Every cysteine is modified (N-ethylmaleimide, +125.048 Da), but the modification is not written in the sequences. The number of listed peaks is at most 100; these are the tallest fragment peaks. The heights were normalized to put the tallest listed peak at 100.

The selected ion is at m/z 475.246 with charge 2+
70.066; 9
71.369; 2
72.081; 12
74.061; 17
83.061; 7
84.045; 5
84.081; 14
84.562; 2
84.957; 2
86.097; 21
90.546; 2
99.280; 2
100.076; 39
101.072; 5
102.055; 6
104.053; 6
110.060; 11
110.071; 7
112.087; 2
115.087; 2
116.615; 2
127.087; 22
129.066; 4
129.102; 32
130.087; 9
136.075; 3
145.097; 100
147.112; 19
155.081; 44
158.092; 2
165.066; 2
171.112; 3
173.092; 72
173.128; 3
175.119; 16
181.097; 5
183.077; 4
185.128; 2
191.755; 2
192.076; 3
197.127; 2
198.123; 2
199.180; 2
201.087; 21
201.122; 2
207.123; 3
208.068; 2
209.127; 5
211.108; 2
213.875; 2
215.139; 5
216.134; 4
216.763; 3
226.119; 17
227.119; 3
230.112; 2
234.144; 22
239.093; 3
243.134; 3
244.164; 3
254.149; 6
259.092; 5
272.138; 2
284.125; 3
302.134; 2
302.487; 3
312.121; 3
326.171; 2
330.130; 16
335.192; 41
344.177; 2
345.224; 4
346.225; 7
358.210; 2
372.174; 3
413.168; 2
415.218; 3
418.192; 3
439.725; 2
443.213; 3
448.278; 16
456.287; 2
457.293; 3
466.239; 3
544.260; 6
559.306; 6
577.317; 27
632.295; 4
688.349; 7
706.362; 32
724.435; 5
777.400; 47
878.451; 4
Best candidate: ATAEEITSK 0.99
PTMs: none; Matched intensity: 71%; Bond coverage: 8 of 8; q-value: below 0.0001; Measured neutral mass: 948.477 Da; Stretches of unproven order: none
Annotated peaks:
147.112	y1
234.144	y2
335.192	y3
448.278	y4
577.317	y5
706.362	y6
777.400	y7
878.451	y8
439.725	y8 2+
173.092	b2
129.102	y1-H2O
130.087	y1-NH3
559.306	y5-H2O
688.349	y6-H2O
155.081	b2-H2O
226.119	b3-H2O
145.097	a2
216.134	a3
466.239	precursor-H2O 2+
183.077	internal AE-H2O
197.127	internal IT-H2O
201.087	internal AE
215.139	internal IT
243.134	internal EI
259.092	internal EE
284.125	internal TAE-H2O
302.134	internal TAE
312.121	internal AEE-H2O
330.130	internal AEE
372.174	internal EEI
443.213	internal AEEI
74.061	imm(T)
84.045	imm(E-H2O)
84.081	imm(K-NH3)
86.097	imm(L/I)
102.055	imm(E)

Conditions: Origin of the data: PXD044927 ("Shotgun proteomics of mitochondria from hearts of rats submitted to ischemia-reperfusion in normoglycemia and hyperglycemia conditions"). The origin of the sample is Rattus norvegicus. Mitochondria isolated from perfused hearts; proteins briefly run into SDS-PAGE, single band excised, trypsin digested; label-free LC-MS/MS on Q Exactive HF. Experimental condition: material: cardiac mitochondria; treatment: ex vivo ischemia-reperfusion; medium: hyperglycemic Krebs-Henseleit buffer. The digestion used trypsin. Note that the instrument was Q Exactive HF.